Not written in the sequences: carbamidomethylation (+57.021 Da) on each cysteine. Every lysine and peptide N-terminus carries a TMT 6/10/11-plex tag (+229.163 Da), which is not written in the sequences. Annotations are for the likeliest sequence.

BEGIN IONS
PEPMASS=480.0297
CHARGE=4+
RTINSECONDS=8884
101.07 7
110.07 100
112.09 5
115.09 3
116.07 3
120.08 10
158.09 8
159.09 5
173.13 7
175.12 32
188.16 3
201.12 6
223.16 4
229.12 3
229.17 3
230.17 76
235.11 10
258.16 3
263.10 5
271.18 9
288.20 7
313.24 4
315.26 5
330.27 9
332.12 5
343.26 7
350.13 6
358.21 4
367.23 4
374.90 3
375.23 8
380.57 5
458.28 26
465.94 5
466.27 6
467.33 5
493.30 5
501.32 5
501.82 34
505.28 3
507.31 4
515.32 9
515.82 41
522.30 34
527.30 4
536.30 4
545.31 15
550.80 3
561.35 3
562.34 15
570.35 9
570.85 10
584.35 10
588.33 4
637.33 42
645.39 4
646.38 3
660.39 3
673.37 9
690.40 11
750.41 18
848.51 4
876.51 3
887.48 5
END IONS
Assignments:
175.12  y1 +R
288.20  y2 +L
375.23  y3 +S
522.30  y4 +F
637.33  y5 +D
750.41  y6 +I
887.48  y7 +H
343.26  b1 +L
458.28  b2 +D
545.31  b3 +S
673.37  b4 +Q
515.82  b5(2+) +K
584.35  b6(2+) +H
465.94  b8(3+) +ID
158.09  y1-17
271.18  y2-17
358.21  y3-17
505.28  y4-17
527.30  b3-18
507.31  b5-17(2+)
315.26  a1
173.13  internal SL-28
201.12  internal SL
229.12  internal ID
235.11  internal FS
263.10  internal DF
332.12  internal DFS-18
350.13  internal DFS
101.07  imm. Q
110.07  imm. H
112.09  imm. R-17
120.08  imm. F
230.17  intact tag
466.27  b8(3+) isotope
Interpretation: LDSQKHIDFSLR 99%
Monoisotopic mass: 1916.0885 Da
Mass error: +0.6 ppm
Cleavages seen: 11 of 11
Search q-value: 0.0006
From protein: Small ribosomal subunit protein uS4 (Rps9, Q6ZWN5)
Protein positions: 151-162
Measured neutral mass: 1916.090 Da
Residues whose order the peaks leave open: none

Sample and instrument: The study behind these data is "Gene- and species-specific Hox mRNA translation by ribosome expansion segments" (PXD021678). The sample derives from Mus musculus. Conditions of this sample: strain: C3H/10T1/2; material: cell lysate; extract: 4xS1m aptamer RNA pulldown, RNase A eluate. The protease used was trypsin. Instrument and fragmentation method: LTQ Orbitrap Elite, HCD.